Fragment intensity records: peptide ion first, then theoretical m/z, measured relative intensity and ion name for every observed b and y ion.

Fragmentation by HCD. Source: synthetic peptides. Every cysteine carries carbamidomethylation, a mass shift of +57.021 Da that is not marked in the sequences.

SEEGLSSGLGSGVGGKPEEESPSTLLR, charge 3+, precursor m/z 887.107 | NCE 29
175.119, 21 = y1 / 217.082, 61 = b2
288.203, 5 = y2 / 343.713, 2 = y6++
346.124, 13 = b3 / 401.287, 3 = y3
403.146, 28 = b4 / 516.230, 10 = b5
589.367, 2 = y5 / 603.262, 6 = b6
629.320, 21 = y11++ / 686.420, 24 = y6
690.294, 2 = b7 / 693.367, 7 = y12++
721.878, 4 = y13++ / 750.389, 26 = y14++
773.452, 24 = y7 / 799.923, 9 = y15++
828.434, 17 = y16++ / 860.400, 3 = b9
871.950, 15 = y17++ / 900.460, 63 = y18++
902.494, 11 = y8 / 917.421, 3 = b10
957.002, 16 = y19++ / 985.513, 46 = y20++
1029.029, 50 = y21++ / 1031.537, 12 = y9
1072.545, 100 = y22++ / 1129.087, 8 = y23++
1157.598, 31 = y24++ / 1160.579, 6 = y10
1222.119, 16 = y25++ / 1257.632, 100 = y11
1385.727, 3 = y12 / 1442.749, 6 = y13
1499.770, 16 = y14 / 1655.860, 2 = y16
1799.913, 2 = y18

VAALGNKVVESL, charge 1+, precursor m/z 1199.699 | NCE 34
171.113, 23 = b2 / 219.134, 3 = y2
242.150, 67 = b3 / 355.234, 12 = b4
412.255, 10 = b5 / 526.298, 19 = b6
654.393, 38 = b7 / 674.408, 14 = y6
753.462, 100 = b8 / 788.451, 2 = y7
845.473, 6 = y8 / 852.530, 26 = b9
958.557, 3 = y9 / 981.573, 10 = b10
1068.605, 4 = b11

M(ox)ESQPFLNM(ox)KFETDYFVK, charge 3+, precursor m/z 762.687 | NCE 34
147.113, 78 = y1 / 246.181, 53 = y2
277.085, 100 = b2 / 364.117, 31 = b3
393.250, 29 = y3 / 492.176, 10 = b4
556.313, 49 = y4 / 588.800, 6 = y9++
662.318, 4 = y10++ / 671.340, 12 = y5
719.340, 7 = y11++ / 772.388, 24 = y6
775.882, 12 = y12++ / 849.416, 8 = y13++
897.942, 40 = y14++ / 901.430, 25 = y7
963.424, 3 = b8 / 1048.499, 50 = y8
1176.594, 21 = y9 / 1323.629, 6 = y10
1437.672, 9 = y11

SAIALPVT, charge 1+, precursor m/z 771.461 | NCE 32
159.076, 3 = b2 / 219.134, 5 = y2
272.160, 64 = b3 / 316.187, 71 = y3
343.198, 100 = b4 / 429.271, 9 = y4
456.282, 15 = b5 / 553.334, 3 = b6

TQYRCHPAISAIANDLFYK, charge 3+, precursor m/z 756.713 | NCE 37
147.113, 21 = y1 / 230.114, 11 = b2
310.176, 26 = y2 / 423.687, 32 = b6++
457.245, 16 = y3 / 472.214, 23 = b7++
507.732, 49 = b8++ / 549.278, 4 = b4
564.274, 18 = b9++ / 570.329, 11 = y4
607.790, 15 = b10++ / 643.309, 23 = b11++
685.356, 8 = y5 / 699.851, 11 = b12++
709.309, 11 = b5 / 735.370, 8 = b13++
792.391, 4 = b14++ / 799.398, 8 = y6
846.368, 100 = b6 / 849.904, 11 = b15++
870.436, 14 = y7 / 983.520, 3 = y8
1014.457, 3 = b8 / 1127.542, 4 = b9
1141.589, 10 = y10 / 1254.673, 4 = y11

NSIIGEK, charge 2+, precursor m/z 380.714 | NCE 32
147.113, 33 = y1 / 202.082, 18 = b2
223.634, 2 = y4++ / 276.155, 12 = y2
315.166, 14 = b3 / 333.177, 97 = y3
428.250, 4 = b4 / 446.261, 100 = y4
559.345, 21 = y5 / 646.377, 19 = y6

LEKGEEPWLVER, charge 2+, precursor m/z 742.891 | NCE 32
175.119, 11 = y1 / 243.134, 10 = b2
304.162, 7 = y2 / 371.229, 2 = b3
403.230, 9 = y3 / 428.250, 6 = b4
516.314, 6 = y4 / 557.293, 6 = b5
621.828, 94 = y10++ / 686.336, 18 = b6
702.393, 5 = y5 / 799.446, 82 = y6
928.489, 28 = y7 / 1057.531, 18 = y8
1082.552, 1 = b9 / 1114.553, 100 = y9
1242.648, 23 = y10 / 1371.690, 2 = y11

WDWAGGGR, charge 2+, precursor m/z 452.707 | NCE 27
175.119, 3 = y1 / 289.162, 5 = y3
302.114, 26 = b2 / 302.154, 5 = y6++
346.183, 71 = y4 / 417.220, 100 = y5
488.193, 6 = b3 / 559.230, 3 = b4
603.300, 100 = y6 / 718.327, 49 = y7

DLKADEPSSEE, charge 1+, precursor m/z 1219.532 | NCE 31
148.060, 1 = y1 / 229.118, 4 = b2
277.103, 3 = y2 / 357.213, 8 = b3
364.135, 7 = y3 / 428.250, 39 = b4
451.167, 5 = y4 / 543.277, 38 = b5
548.220, 100 = y5 / 672.320, 83 = b6
677.262, 13 = y6 / 769.373, 6 = b7
856.405, 7 = b8 / 863.326, 5 = y8
943.437, 9 = b9 / 991.421, 24 = y9
1072.479, 15 = b10 / 1104.505, 15 = y10

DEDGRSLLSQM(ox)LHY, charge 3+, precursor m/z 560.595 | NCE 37
182.081, 52 = y1 / 245.077, 32 = b2
319.140, 100 = y2 / 330.633, 5 = b6++
432.224, 18 = y3 / 573.226, 6 = b5
579.260, 16 = y4 / 660.258, 27 = b6
660.840, 10 = y11++ / 707.318, 5 = y5
718.354, 17 = y12++ / 773.342, 53 = b7
794.350, 32 = y6 / 886.427, 11 = b8
907.434, 7 = y7

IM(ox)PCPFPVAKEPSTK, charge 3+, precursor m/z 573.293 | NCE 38
147.113, 16 = y1 / 248.160, 17 = y2
261.127, 41 = b2 / 335.193, 10 = y3
345.195, 3 = y6++ / 358.180, 2 = b3
380.714, 3 = y7++ / 430.248, 3 = y8++
432.245, 100 = y4 / 478.774, 55 = y9++
518.210, 16 = b4 / 552.308, 12 = y10++
561.288, 21 = y5 / 600.835, 7 = y11++
615.263, 3 = b5 / 680.850, 10 = y12++
689.383, 23 = y6 / 729.376, 3 = y13++
760.420, 46 = y7 / 762.331, 2 = b6
859.488, 15 = y8 / 956.541, 83 = y9
1103.609, 7 = y10 / 1200.662, 36 = y11